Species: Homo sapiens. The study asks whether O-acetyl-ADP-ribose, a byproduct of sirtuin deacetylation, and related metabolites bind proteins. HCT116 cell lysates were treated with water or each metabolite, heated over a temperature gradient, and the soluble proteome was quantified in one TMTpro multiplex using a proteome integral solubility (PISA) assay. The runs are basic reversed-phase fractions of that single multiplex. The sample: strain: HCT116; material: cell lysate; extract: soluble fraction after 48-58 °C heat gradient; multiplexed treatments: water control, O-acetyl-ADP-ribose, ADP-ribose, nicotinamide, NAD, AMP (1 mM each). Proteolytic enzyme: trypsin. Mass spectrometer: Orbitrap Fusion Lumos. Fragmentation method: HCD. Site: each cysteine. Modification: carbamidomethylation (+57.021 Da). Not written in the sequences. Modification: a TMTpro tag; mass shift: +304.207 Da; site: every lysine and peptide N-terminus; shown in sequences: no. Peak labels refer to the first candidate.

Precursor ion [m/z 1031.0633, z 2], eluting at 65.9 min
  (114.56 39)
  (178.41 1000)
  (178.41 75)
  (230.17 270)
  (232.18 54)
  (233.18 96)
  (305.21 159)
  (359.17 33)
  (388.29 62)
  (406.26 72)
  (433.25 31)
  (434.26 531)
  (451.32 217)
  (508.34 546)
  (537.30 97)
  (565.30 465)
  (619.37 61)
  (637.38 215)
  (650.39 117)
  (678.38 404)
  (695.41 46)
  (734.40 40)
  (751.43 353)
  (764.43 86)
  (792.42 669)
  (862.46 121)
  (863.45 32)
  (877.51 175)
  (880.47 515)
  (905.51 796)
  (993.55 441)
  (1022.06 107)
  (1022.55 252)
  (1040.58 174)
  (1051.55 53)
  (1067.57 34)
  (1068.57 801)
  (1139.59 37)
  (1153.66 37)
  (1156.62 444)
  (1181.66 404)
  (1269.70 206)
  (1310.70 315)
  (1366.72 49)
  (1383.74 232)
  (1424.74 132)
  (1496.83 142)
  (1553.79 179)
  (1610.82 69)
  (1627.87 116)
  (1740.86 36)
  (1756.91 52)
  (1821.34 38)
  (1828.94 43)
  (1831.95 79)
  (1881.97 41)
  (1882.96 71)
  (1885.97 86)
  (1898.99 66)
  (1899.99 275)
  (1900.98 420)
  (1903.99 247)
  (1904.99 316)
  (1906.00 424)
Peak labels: 451.32 -> y1 | 508.34 -> y2 | 637.38 -> y3 | 751.43 -> y4 | 880.47 -> y5 | 993.55 -> y6 | 1156.62 -> y7 | 1269.70 -> y8 | 1383.74 -> y9 | 1496.83 -> y10 | 1627.87 -> y11 | 434.26 -> b1 | 565.30 -> b2 | 678.38 -> b3 | 792.42 -> b4 | 905.51 -> b5 | 1068.57 -> b6 | 1181.66 -> b7 | 1310.70 -> b8 | 1424.74 -> b9 | 1553.79 -> b10 | 1610.82 -> b11 | 619.37 -> y3-H2O | 734.40 -> y4-NH3 | 862.46 -> y5-H2O | 863.45 -> y5-NH3 | 1139.59 -> y7-NH3 | 1366.72 -> y9-NH3 | 1051.55 -> b6-NH3 | 406.26 -> a1 | 537.30 -> a2 | 650.39 -> a3 | 764.43 -> a4 | 877.51 -> a5 | 1040.58 -> a6 | 1153.66 -> a7 | 1022.06 -> precursor-H2O^2 | 1022.55 -> precursor-NH3^2 | 359.17 -> MLN internal | 305.21 -> intact tag
Suggested sequence: EMLNLYIENEGK
Estimated confidence: 99%
Modifications: only the fixed ones; Theoretical neutral mass: 2060.1109 Da; Mass error: +0.5 ppm; Share of listed intensity explained: 72%; Bond coverage: 11 of 11; Protein: Heat shock 70 kDa protein 4 (HSPA4, P34932); Protein positions: 592-603; Organism: Homo sapiens